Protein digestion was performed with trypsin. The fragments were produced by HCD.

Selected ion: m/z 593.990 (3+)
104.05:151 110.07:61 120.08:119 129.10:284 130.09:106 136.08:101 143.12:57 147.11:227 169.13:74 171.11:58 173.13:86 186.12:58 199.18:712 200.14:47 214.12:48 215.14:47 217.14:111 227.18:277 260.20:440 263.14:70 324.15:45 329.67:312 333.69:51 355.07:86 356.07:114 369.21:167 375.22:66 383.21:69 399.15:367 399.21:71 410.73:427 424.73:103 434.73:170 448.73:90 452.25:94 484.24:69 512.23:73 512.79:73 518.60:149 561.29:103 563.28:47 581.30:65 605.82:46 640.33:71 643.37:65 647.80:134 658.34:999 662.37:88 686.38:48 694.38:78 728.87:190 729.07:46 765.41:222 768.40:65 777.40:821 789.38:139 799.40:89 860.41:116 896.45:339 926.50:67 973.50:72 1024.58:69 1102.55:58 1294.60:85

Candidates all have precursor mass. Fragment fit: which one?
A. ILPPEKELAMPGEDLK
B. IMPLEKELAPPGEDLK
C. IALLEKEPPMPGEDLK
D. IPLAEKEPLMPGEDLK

ILPPEKELAMPGEDLK, listed as A.

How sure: 99%
Peaks accounted for: 658.34 y6, 777.40 y14 2+, 199.18 a2, 260.20 y2, 399.15 int PGED, 329.67 y6 2+, 129.10 y1-H2O, 227.18 b2, 147.11 y1, 728.87 y13 2+, 104.05 M immonium, 518.60 y14 3+, 789.38 y7, 860.41 y8, 130.09 y1-NH3, 561.29 y5, 452.25 int PPEK, 694.38 int PPEKEL, 512.23 int PGEDL, 973.50 y9, 640.33 y6-H2O, 484.24 int PEKE, 375.22 y3, 581.30 int PPEKE, 1102.55 y10, 324.15 int PPE